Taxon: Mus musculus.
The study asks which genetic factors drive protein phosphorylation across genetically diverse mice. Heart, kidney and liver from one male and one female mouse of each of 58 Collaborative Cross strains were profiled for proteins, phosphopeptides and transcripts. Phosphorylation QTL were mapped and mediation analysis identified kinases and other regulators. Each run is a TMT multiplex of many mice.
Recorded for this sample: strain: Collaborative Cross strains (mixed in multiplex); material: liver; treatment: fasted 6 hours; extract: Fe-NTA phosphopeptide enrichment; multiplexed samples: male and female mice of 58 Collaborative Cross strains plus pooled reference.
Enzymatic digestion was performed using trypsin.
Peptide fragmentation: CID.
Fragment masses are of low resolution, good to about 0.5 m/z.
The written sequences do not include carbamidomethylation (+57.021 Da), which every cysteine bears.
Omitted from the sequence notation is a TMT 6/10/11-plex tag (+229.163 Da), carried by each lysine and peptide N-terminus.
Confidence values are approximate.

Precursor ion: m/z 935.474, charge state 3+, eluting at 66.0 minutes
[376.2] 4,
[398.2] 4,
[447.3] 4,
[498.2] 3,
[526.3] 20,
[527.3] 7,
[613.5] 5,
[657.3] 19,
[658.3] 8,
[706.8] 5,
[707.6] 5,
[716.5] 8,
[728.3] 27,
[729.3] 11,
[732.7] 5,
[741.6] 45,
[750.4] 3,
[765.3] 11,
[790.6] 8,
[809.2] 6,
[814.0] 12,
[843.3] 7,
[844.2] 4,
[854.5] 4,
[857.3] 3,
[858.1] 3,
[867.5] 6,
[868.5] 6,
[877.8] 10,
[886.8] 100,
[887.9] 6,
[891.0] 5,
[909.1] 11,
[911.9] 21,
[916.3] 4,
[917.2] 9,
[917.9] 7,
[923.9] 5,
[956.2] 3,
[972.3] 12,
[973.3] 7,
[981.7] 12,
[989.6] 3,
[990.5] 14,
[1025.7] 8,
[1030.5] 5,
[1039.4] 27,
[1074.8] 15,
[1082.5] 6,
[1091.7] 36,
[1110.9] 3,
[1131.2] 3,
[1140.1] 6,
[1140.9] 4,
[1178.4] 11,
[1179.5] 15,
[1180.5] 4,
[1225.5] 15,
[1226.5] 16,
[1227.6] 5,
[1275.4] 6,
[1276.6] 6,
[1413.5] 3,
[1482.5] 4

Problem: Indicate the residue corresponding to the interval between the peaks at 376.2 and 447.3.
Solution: The difference is 71.1, which corresponds to alanine (A), residue mass 71.0.

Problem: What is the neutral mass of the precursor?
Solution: (m/z − 1.00728) × 3 = 2803.400 Da.

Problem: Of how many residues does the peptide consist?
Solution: It has 23 residues.

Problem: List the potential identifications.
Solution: PAQPPNAGESPHS[+79.9663]PGVEDAPIAK - confident, 99%

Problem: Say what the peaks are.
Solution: 376.2: y1 | 398.2: b2 | 447.3: y2 | 498.2: a3 | 526.3: b3 | 527.3: b3 13C | 657.3: y4 | 658.3: y4 13C | 706.8: b12++ | 716.5: y12-H3PO4++ | 728.3: y5 | 729.3: y5 13C | 741.6: b13-H3PO4++ | 765.3: y12++ | 790.6: b13++ | 814.0: y13++ | 843.3: y6 | 844.2: y6 13C | 857.3: y14++ | 867.5: b15++ | 917.2: b16++ | 972.3: y7 | 973.3: y7 13C | 981.7: b17++ | 1025.7: b19-H3PO4++ | 1039.4: b18++ | 1074.8: b19++ | 1091.7: y19++ | 1140.1: y20++ | 1178.4: b10 | 1179.5: b21++ | 1225.5: y10 | 1275.4: b11

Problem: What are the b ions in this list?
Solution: b2, b3, b10, b11, b12, b13, b15, b16, b17, b18, b19 and b21.

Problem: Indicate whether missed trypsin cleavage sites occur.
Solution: No.

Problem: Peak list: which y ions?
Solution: y1, y2, y4, y5, y6, y7, y10, y12, y13, y14, y19 and y20.